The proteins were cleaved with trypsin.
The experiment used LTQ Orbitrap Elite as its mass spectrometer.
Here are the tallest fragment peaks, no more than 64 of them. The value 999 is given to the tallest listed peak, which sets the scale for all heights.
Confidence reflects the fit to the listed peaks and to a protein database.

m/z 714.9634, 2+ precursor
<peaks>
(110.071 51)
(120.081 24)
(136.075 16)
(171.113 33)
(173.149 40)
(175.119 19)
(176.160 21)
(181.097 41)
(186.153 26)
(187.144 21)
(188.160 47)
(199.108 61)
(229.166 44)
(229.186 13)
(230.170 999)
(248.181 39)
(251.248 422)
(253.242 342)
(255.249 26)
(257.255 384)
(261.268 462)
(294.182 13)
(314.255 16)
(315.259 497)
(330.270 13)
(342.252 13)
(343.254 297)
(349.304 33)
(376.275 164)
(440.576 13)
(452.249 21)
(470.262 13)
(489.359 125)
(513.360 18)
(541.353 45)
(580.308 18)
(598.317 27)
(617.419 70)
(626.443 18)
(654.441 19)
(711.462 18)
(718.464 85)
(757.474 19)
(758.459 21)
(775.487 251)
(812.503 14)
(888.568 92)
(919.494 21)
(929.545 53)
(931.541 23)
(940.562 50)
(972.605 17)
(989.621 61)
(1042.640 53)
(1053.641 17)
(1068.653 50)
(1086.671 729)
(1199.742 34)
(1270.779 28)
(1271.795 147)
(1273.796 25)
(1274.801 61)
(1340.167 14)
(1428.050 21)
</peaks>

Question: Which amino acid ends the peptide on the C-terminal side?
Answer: Lysine, written K.

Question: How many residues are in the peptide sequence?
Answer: 9 residues in total.

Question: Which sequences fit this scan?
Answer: [+229.1629]-IPTIGTQLK[+229.1629]
Confidence: 99%
Other candidates: none

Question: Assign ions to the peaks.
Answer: 376.28 [y(1)]; 489.36 [y(2)]; 617.42 [y(3)]; 718.46 [y(4)]; 775.49 [y(5)]; 888.57 [y(6)]; 989.62 [y(7)]; 1086.67 [y(8)]; 343.25 [b(1)]; 541.35 [b(3)]; 654.44 [b(4)]; 711.46 [b(5)]; 812.50 [b(6)]; 940.56 [b(7)]; 1053.64 [b(8)]; 757.47 [y(5)-18]; 758.46 [y(5)-17]; 1068.65 [y(8)-18]; 315.26 [a(1)]; 513.36 [a(3)]; 626.44 [a(4)]; 171.11 [int(IG)]; 181.10 [int(PT-18)]; 199.11 [int(PT)]; 470.26 [int(PTIGT)]; 598.32 [int(PTIGTQ)]; 230.17 [intact tag]

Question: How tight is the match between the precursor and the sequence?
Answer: The expected m/z is 714.9631, making the error +0.4 ppm.

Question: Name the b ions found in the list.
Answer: b1, b3, b4, b5, b6, b7 and b8.

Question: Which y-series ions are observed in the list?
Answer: y1, y2, y3, y4, y5, y6, y7 and y8.

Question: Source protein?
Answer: Vinculin (MGAL_10B058989, A0A8B6BJ49), residues 880 to 888; it is shared, with other genes numbering 1.